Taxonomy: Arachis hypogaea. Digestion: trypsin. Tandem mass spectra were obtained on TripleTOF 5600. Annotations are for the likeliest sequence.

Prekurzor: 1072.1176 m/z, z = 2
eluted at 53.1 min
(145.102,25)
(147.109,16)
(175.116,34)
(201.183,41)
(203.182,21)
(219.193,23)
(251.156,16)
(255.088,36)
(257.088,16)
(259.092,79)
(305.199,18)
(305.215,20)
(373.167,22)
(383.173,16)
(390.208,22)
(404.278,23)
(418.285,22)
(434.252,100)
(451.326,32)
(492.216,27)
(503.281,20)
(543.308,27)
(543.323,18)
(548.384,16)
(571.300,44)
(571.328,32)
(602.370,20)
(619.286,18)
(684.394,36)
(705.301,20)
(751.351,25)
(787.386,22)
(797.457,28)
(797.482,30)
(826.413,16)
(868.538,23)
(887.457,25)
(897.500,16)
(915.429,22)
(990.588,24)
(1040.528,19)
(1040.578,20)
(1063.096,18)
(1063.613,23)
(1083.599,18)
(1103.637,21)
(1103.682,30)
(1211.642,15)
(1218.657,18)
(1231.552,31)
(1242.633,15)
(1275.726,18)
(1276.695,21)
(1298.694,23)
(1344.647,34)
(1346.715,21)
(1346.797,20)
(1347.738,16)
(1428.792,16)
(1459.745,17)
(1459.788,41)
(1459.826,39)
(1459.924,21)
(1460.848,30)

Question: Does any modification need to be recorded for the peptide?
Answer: Yes, an iTRAQ 8-plex tag on the N-terminus.

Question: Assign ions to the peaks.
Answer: 175.12 y1 +R; 390.21 y3 +SQ; 602.37 y5 +VL; 990.59 y8 +FQI; 1103.64 y9 +I; 1275.73 y11 +GD; 1459.83 y13 +LA; 434.25 b1 +[+304.2054]-E; 684.39 b3 +HI; 797.48 b4 +L; 1040.58 b7 +AGD; 1428.79 b10 +IFQ; 543.32 a2; 1063.10 precursor-H2O++; 1063.61 precursor-NH3++; 305.22 whole tag

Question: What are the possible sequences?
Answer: [+304.2054]-EHILAGDIFQIVLSQR
ID confidence: 0.99
Other candidates: none

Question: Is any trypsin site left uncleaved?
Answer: No missed cleavages.

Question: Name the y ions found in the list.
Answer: y1, y3, y5, y8, y9, y11 and y13.